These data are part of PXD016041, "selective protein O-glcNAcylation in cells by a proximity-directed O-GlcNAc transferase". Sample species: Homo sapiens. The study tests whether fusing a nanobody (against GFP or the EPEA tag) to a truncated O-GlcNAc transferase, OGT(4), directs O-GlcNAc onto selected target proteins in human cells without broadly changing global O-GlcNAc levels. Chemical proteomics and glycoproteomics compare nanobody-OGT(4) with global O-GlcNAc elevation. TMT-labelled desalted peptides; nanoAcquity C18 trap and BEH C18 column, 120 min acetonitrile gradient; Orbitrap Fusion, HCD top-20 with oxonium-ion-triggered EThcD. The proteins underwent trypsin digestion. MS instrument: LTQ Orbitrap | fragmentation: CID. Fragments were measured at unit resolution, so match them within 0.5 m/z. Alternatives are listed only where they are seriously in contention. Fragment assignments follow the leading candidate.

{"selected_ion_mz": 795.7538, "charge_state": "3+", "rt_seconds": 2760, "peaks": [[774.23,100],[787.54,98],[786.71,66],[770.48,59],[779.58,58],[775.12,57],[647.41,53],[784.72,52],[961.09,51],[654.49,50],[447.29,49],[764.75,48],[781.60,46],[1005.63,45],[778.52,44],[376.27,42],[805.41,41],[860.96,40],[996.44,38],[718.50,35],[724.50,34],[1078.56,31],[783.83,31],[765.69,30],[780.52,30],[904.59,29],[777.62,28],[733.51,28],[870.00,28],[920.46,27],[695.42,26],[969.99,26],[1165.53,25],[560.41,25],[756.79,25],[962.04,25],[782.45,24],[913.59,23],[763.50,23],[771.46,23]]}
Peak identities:
* 376.27 = y1
* 447.29 = y2
* 560.41 = y3
* 647.41 = y4
* 718.50 = y5
* 805.41 = y6
* 920.46 = y7
* 1078.56 = y9
* 1165.53 = y10
* 695.42 = y12++
* 770.48 = b5
* 996.44 = b7
* 654.49 = b10++
* 733.51 = b12++
* 870.00 = b15++
* 913.59 = b16++
* 969.99 = b17++
* 1005.63 = b18++
* 724.50 = b12-H2O++
* 904.59 = b16-H2O++
* 961.09 = b17-H2O++
* 771.46 = b5 iso1
Sequence: (tmt)-VAPSWPESHSSADSASLAK(tmt) 99%
PTMs: a TMT 6/10/11-plex tag on the N-terminus and a TMT 6/10/11-plex tag on K19 | Molecular formula: C99[13C]8H167N25[15N]2O34 | Error: +0.7 ppm | Share of listed intensity explained: 49% | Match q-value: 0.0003 | From protein: Lysine-specific demethylase 3B (KDM3B, Q7LBC6) | Protein positions: 670-688 | Species: Homo sapiens